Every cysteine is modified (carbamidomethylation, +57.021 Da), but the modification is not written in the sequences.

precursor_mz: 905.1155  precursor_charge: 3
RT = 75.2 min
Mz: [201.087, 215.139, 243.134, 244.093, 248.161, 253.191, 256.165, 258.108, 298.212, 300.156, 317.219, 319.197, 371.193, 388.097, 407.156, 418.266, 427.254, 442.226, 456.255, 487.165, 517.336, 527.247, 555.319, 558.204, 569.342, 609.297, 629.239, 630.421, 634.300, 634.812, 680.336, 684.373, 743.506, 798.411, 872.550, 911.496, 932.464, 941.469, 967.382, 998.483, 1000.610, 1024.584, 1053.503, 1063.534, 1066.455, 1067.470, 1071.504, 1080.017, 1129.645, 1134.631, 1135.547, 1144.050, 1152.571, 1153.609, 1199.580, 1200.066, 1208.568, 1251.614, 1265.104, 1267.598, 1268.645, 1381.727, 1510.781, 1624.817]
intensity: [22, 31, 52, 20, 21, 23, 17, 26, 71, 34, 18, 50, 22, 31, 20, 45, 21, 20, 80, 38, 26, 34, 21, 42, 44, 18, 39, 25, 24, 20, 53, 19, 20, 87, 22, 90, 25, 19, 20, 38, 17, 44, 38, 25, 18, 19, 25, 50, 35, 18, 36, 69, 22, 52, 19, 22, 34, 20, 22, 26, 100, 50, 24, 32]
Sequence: ALLEGAYDQQNEIDELLNDIHATK [high, 99%]
Chemical formula: C117H185N31O43
Mass error: +0.2 ppm
Matched intensity: 63%
Organism: Psylliodes chrysocephalus
Precursor neutral mass: 2712.325 Da
Order not shown by the fragments: A1-L2, G5-A6, D8-Q10, T23-K24
Peak labels: 215.139: LE-CO internal | 243.134: LE internal | 244.093: DQ internal | 248.161: y(2) | 258.108: EGA internal | 298.212: b(3) | 300.156: LEG internal | 319.197: y(3) | 371.193: LEGA internal | 407.156: YDQ internal | 427.254: b(4) | 456.255: y(4) | 555.319: b(6) | 569.342: y(5) | 684.373: y(6) | 798.411: y(7) | 911.496: y(8) | 932.464: y(16)-NH3^2 | 998.483: y(17)^2 | 1024.584: y(9) | 1071.504: b(10)-H2O | 1080.017: y(18)^2 | 1135.547: y(20)-NH3^2 | 1144.050: y(20)^2 | 1153.609: y(10) | 1199.580: y(21)-H2O^2 | 1200.066: y(21)-NH3^2 | 1208.568: y(21)^2 | 1251.614: y(11)-NH3 | 1265.104: y(22)^2 | 1268.645: y(11) | 1381.727: y(12) | 1510.781: y(13) | 1624.817: y(14)

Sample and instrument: Taxon: Psylliodes chrysocephalus. Experimental condition: material: whole body, adult females (pool of 4). Digestion was done with trypsin. Data were collected with HCD fragmentation on Q Exactive.